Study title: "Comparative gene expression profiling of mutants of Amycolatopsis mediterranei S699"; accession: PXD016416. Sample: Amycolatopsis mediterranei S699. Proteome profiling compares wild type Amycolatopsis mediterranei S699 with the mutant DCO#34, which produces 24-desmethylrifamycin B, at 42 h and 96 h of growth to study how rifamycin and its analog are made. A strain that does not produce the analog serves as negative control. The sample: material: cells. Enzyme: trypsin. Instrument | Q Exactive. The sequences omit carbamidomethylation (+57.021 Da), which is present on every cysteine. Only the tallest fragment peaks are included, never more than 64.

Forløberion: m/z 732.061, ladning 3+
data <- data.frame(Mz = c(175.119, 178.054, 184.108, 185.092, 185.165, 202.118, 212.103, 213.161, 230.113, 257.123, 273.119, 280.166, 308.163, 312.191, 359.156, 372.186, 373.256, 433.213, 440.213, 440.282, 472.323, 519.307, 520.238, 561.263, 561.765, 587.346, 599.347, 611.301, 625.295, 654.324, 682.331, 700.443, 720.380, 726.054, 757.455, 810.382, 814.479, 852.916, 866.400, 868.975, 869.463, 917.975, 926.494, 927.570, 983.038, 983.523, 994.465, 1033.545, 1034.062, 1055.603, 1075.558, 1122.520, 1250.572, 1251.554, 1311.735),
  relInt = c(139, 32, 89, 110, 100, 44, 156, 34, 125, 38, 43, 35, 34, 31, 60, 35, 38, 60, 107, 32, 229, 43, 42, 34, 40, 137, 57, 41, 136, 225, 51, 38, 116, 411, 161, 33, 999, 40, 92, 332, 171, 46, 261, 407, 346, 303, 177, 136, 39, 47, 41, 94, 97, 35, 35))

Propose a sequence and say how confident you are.
QTLDGRPDQQQLGGLDVVVR [99%]

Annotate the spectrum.
y1 +R = 175.119, y3 +VV = 373.256, y4 +V = 472.323, y5 +D = 587.346, y6 +L = 700.443, y7 +G = 757.455, y8 +G = 814.479, y9 +L = 927.570, y12 +QQQ = 1311.735, y16^2 = 868.975, y17^2 +D = 926.494, y18^2 +L = 983.038, y19^2 +T = 1033.545, b2 +QT = 230.113, y10-H2O^2 = 519.307, y17-NH3^2 = 917.975, b2-H2O = 212.103, b4-H2O = 440.213, b6-NH3 = 654.324, b8-NH3 = 866.400, b8-H2O^2 = 433.213, b9-NH3 = 994.465, b10-NH3 = 1122.520, b10-H2O^2 = 561.263, b10-NH3^2 = 561.765, b11-NH3 = 1250.572, b11-H2O^2 = 625.295, b12-NH3^2 = 682.331, b16-H2O^2 = 852.916, a2 = 202.118, prec-H2O^3 = 726.054, QQ internal = 257.123

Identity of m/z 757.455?
That peak, m/z 757.455, is y7: the last 7 residues (GLDVVVR), charge 1+.

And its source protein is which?
Pyridoxal 5'-phosphate synthase subunit PdxT (pdxT, A0A9R0P0C1), residues 91 to 110.

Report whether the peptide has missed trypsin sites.
None present.

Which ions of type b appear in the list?
b2.